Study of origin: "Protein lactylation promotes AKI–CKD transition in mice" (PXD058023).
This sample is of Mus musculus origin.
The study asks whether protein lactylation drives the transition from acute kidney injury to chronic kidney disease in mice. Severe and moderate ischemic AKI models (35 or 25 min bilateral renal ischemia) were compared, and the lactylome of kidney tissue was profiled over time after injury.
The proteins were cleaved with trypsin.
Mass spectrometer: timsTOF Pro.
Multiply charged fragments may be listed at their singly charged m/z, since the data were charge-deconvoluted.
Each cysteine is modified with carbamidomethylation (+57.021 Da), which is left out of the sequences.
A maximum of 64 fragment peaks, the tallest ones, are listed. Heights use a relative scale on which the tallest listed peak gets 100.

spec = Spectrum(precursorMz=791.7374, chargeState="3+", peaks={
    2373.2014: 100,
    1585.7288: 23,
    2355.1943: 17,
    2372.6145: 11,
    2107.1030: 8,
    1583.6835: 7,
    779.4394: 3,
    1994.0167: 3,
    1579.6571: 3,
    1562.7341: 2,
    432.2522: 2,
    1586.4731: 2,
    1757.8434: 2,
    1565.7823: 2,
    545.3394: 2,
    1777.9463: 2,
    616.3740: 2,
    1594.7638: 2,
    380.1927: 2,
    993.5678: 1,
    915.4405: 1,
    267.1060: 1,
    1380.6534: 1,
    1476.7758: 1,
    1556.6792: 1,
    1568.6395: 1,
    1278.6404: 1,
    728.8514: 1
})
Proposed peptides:
1. EHLTDEDKLNNAK(+86.04)YAISVAR [uncertain, 40%]
Annotated peaks: 267.11 (b2), 380.19 (b3), 432.25 (y4), 545.34 (y5), 616.37 (y6), 779.44 (y7), 993.57 (y8), 1380.65 (b12), 1594.76 (b13), 1757.84 (b14), 1777.95 (y15), 1994.02 (y17), 2107.10 (y18), 2373.20 (precursor)